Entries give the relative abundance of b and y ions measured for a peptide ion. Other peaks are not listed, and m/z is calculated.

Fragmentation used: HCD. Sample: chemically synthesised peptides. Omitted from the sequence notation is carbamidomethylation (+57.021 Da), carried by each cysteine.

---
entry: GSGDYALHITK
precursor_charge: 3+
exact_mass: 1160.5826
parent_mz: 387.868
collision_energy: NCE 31
x: [145.061,147.113,248.160,249.655,306.197,341.716,361.245,423.248,480.761,498.303,509.272,611.388,682.425,845.488,960.515]
relInt: [90,45,55,20,14,23,49,40,12,74,16,76,100,22,2]
ann: ["b2","y1","y2","y4^2+","y5^2+","y6^2+","y3","y7^2+","y8^2+","y4","y9^2+","y5","y6","y7","y8"]

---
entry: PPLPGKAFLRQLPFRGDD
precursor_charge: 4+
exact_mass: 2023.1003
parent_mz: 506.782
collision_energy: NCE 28
x: [295.687,308.197,331.205,353.661,402.577,405.250,440.271,462.271,521.619,539.332,552.283,572.978,590.366,603.361,608.825,610.672,643.023,659.903,682.359,706.315,717.878,810.436,858.963]
relInt: [6,16,10,13,3,3,13,35,6,3,6,100,19,10,23,16,74,6,58,45,97,13,90]
ann: ["b6^2+","b3","b7^2+","y6^2+","b11^3+","b4","b12^3+","b5","y13^3+","b10^2+","y9^2+","y15^3+","b6","b11^2+","y10^2+","y16^3+","y17^3+","b12^2+","y11^2+","y6","y12^2+","y14^2+","y15^2+"]

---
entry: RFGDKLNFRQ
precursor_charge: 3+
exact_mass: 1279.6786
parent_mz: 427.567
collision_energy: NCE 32
x: [147.076,303.178,304.177,359.206,361.198,403.238,416.227,450.246,476.225,489.262,562.796,564.289,567.812,604.320,677.373,717.404,977.516]
relInt: [10,8,8,16,10,2,4,32,77,2,2,100,2,49,30,3,1]
ann: ["y1","y2","b2","b6^2+","b3","y6^2+","b7^2+","y3","b4","y8^2+","y9^2+","y4","b9^2+","b5","y5","b6","y8"]

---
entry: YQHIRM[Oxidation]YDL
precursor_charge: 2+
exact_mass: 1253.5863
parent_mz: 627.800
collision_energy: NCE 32
x: [132.102,247.129,292.129,349.690,410.192,423.208,429.188,482.239,504.740,542.272,546.269,557.228,562.253,698.373,713.329,826.413,845.409,963.472,1008.472,1091.530,1123.499]
relInt: [12,20,61,12,4,20,82,100,12,11,4,4,55,18,59,48,5,100,4,5,4]
ann: ["y1","y2","b2","b5^2+","y3","b6^2+","b3","y7^2+","b7^2+","b4","y8^2+","y4","b8^2+","b5","y5","y6","b6","y7","b7","y8","b8"]

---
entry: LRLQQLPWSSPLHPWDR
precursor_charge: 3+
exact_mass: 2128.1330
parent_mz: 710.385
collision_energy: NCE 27
x: [175.119,320.200,355.672,376.742,425.269,460.741,504.257,547.773,561.825,573.278,639.394,689.339,752.478,778.938,823.421,920.474,978.018,1007.506,1035.610,1094.538,1122.642,1209.674,1280.617,1377.670,1419.811]
relInt: [41,10,20,14,19,35,16,18,11,100,33,37,80,48,8,68,33,27,24,36,8,19,8,19,21]
ann: ["y1","b5^2+","y5^2+","b6^2+","b7^2+","y7^2+","y8^2+","y9^2+","b9^2+","y4","b5","y11^2+","b6","b13^2+","y6","y7","b16^2+","y8","b8","y9","b9","b10","y10","y11","b12"]

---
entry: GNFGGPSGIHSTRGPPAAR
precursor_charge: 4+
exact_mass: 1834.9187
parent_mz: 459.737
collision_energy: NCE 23
x: [172.072,175.119,319.140,350.525,376.162,436.237,456.754,468.588,487.595,506.603,525.284,555.625,581.826,610.336,653.852,702.379,730.889,759.400]
relInt: [21,1,5,2,1,4,5,43,75,100,9,52,4,9,7,4,2,4]
ann: ["b2","y1","b3","y10^3+","b4","y13^3+","y9^2+","y14^3+","y15^3+","y16^3+","y10^2+","y17^3+","y11^2+","y12^2+","y13^2+","y14^2+","y15^2+","y16^2+"]